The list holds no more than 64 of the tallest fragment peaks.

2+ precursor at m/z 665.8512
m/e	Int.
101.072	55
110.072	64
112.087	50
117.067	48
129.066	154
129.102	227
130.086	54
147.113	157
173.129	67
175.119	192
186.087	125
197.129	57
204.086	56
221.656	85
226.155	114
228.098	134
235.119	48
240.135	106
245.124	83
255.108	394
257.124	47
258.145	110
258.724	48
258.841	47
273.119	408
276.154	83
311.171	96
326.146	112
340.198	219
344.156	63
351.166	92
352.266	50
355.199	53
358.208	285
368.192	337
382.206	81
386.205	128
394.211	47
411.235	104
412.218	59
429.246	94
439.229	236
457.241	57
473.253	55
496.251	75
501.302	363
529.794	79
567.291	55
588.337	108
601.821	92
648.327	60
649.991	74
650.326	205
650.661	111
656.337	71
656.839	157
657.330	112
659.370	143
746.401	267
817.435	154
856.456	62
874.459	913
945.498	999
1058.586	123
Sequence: GAGSIAGASASPKEK
Confidence: confident, 99%
Modified residues: none | Theoretical neutral mass: 1329.6888 Da | Precursor error: -0.7 ppm | Explained intensity: 73% | Backbone bonds with an ion: 12 of 14 | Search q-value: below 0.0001 | Protein: Desmoplakin (DSP, P15924) | Protein positions: 2014-2028 | Organism: Homo sapiens | Neutral mass: 1329.688 Da
Annotation:
mz,ion
945.50,y10
874.46,y9
273.12,b4
255.11,b4-H2O
501.30,y4
368.19,b5-H2O
358.21,a5
746.40,y7
439.23,b6-H2O
129.10,y1-H2O
656.84,parent-H2O++
147.11,y1
817.44,y8
129.07,b2
659.37,y6
386.21,b5
186.09,b3
1058.59,y11
226.16,internal PK
657.33,parent-NH3++
258.15,y2-H2O
588.34,y5
429.25,a6
601.82,y13++
276.15,y2
245.12,a4
529.79,y11++
496.25,b7-H2O
856.46,y9-H2O
457.24,b6
101.07,a2
567.29,b8-H2O
473.25,y10++
130.09,y1-NH3
355.20,internal PKE

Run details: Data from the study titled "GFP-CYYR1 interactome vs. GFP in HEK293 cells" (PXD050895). The sample was prepared from Homo sapiens. The proteins underwent trypsin digestion. Precursors were fragmented using HCD; instrument: Q Exactive HF-X.